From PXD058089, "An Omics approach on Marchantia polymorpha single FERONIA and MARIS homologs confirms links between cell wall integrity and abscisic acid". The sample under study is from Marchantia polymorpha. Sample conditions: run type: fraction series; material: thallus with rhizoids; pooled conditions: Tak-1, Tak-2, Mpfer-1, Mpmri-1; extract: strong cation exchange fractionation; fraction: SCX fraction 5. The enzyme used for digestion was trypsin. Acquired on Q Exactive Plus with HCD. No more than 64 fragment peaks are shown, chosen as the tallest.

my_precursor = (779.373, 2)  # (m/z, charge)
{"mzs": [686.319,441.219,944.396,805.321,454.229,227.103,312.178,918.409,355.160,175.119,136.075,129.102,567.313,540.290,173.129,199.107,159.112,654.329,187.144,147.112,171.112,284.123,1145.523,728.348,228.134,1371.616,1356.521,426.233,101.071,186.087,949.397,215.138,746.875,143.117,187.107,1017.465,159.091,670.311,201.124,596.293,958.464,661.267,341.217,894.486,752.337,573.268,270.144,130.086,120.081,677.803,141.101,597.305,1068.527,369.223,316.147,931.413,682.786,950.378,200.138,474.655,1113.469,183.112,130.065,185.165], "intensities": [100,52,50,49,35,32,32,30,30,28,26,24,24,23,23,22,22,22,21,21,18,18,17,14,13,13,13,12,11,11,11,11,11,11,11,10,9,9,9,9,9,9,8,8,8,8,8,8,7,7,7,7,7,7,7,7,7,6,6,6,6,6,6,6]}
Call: SVPEGAVIC(triox)NVEHR
Estimated confidence: probable, 90%
PTMs: trioxidation on C9 | Chemical formula: C63H104N20O24S | Calculated monoisotopic mass: 1556.7253 Da | Matched intensity: 51% | Backbone bonds with an ion: 10 of 13 | Protein: Ribosomal protein L2 C-terminal domain-containing protein (AXG93_3114s1150, A0A176WA27) | Residues: 106-119 | Species: Marchantia polymorpha | Order taken from the database: S1-V2, P3-E4, G5-A6
Fragment assignments:
| m/z | ion |
|---|---|
| 159.11 | a2 |
| 175.12 | y1 |
| 187.11 | b2 |
| 228.13 | internal-GAV |
| 284.12 | internal-PEG |
| 312.18 | y2 |
| 341.22 | internal-GAVI |
| 355.16 | internal-PEGA |
| 441.22 | y3 |
| 454.23 | internal-PEGAV |
| 540.29 | y4 |
| 567.31 | internal-PEGAVI |
| 573.27 | y10^2+ |
| 654.33 | y5 |
| 677.80 | y12-NH3^2+ |
| 686.32 | y12^2+ |
| 805.32 | y6 |
| 918.41 | y7 |
| 1017.47 | y8 |
| 1145.52 | y10 |
| 1371.62 | y12 |